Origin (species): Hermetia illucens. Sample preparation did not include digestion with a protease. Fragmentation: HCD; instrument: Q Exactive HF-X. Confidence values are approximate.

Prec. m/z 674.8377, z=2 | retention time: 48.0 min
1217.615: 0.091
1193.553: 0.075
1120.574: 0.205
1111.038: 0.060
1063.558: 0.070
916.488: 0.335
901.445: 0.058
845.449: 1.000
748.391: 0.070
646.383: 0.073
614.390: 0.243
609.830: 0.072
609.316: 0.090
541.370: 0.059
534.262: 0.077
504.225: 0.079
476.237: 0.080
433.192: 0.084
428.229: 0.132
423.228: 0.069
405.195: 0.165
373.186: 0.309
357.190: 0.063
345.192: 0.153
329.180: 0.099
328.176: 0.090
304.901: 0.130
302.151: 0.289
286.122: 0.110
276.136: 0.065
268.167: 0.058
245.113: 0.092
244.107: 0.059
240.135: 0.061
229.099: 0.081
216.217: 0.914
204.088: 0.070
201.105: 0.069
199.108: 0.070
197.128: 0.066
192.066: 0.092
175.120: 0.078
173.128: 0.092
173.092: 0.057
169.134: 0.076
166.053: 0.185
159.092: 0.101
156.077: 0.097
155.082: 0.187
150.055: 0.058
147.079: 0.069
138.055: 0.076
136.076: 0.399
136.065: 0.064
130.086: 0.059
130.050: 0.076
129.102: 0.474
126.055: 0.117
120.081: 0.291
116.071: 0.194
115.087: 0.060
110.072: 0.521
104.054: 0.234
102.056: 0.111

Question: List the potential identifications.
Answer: MPGFAPLTSRGSQ
Probability correct: 99%

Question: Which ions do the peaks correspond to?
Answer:
  104.054 immonium M
  120.081 immonium F
  130.050 y1-NH3
  147.079 y1
  201.105 a2
  229.099 b2
  276.136 internal-GFA
  286.122 b3
  302.151 internal-PGF
  373.186 internal-PGFA
  405.195 a4
  423.228 y8 2+
  433.192 b4
  504.225 b5
  534.262 y5
  609.316 y12 2+
  748.391 y7
  845.449 y8
  916.488 y9
  1063.558 y10
  1120.574 y11
  1217.615 y12

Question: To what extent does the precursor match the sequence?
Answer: Theoretical m/z = 674.8375, thus error = +0.2 ppm.

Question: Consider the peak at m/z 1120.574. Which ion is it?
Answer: m/z 1120.574 = y11; the last 11 residues (GFAPLTSRGSQ), charge 1+.

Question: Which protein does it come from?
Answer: Tubulin beta chain (A0A411NQC2), residues 267 to 279; it is shared, with other genes numbering 3.